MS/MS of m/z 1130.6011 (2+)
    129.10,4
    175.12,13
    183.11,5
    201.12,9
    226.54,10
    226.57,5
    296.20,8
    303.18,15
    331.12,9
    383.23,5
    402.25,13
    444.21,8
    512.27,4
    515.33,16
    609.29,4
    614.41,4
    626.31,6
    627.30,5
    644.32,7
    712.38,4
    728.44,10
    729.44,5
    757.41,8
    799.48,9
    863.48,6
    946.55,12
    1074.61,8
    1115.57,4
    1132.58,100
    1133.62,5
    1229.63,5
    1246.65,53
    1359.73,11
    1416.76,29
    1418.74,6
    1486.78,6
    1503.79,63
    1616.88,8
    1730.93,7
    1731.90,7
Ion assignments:
- y1, 175.12
- b2-H2O, 183.11
- b2, 201.12
- b3-H2O, 296.20
- y2, 303.18
- int SEN, 331.12
- b4-H2O, 383.23
- y3, 402.25
- int LSEN, 444.21
- b5-H2O, 512.27
- y4, 515.33
- b6-H2O, 626.31
- b6-NH3, 627.30
- b6, 644.32
- y6, 728.44
- b7, 757.41
- y7, 799.48
- y8, 946.55
- y9, 1074.61
- y11-NH3, 1229.63
- y11, 1246.65
- y12, 1359.73
- y13, 1416.76
- y14-NH3, 1486.78
- y14, 1503.79
- y15, 1616.88
- y16, 1730.93
Proposed peptide: VTLSENISGLN(deam)GQFANVLVQR
Probability: 75%
Alternative assignments: VTLSENISGLNGQ(deam)FANVLVQR (confidence 10%); another sequence or form (confidence 15%)
Protein: Isoleucine--tRNA ligase (ileS, Q9XDB4)
Position in protein: 854-874
Observed mass: 2259.188 Da

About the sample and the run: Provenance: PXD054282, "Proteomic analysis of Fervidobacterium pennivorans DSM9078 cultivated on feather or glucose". Sample origin: Fervidobacterium pennivorans DSM 9078. Sample conditions: strain: DSM 9078; genome: CP003260. For digestion, trypsin was used. Instrument | Orbitrap Exploris 480.